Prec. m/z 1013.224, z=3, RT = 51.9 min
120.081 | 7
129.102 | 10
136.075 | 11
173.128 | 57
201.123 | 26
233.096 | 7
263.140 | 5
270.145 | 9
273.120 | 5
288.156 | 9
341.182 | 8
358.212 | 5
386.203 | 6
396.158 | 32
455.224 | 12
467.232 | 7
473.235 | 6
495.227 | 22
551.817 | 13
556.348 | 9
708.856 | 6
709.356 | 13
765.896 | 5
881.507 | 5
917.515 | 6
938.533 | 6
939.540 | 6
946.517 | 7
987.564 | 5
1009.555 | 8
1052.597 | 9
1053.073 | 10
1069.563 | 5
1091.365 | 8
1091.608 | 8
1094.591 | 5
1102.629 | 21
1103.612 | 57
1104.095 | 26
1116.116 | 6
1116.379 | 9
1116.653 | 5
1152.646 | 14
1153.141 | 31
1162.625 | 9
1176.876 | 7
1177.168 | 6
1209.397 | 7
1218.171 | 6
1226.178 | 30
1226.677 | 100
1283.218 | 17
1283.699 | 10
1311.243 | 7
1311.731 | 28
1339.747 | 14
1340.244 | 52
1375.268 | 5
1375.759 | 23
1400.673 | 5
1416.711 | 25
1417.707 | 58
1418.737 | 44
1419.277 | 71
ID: SISAGGIFVTSAIAREFN(+0.98)IPFLEAERLK
Assignment confidence: moderate, 70%
Fragment assignments: y9 at 1102.629, y9++ at 551.817, y15++ at 917.515, y17++ at 1009.555, y18++ at 1053.073, y19++ at 1103.612, y20++ at 1153.141, y21++ at 1226.677, y22++ at 1283.218, y23++ at 1311.731, y24++ at 1340.244, y25++ at 1375.759, y26++ at 1419.277, y26+++ at 946.517, b2 at 201.123, b3 at 288.156, b6 at 473.235, y1-H2O at 129.102, y8-H2O at 987.564, y19-H2O++ at 1094.591, y21-NH3++ at 1218.171, b3-H2O at 270.145, b4-H2O at 341.182, b6-H2O at 455.224, a2 at 173.128, int(SAGG) at 273.120, int(IPF) at 358.212, immonium F at 120.081

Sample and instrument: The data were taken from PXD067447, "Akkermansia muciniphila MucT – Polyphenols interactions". Sample organism: Akkermansia muciniphila ATCC BAA-835. Recorded for this sample: strain: MucT (ATCC BAA-835); material: cells; medium: basal medium; treatment: vehicle control; time: 21 h. Proteolytic enzyme: trypsin. Fragmentation: HCD; instrument: Orbitrap Exploris 480.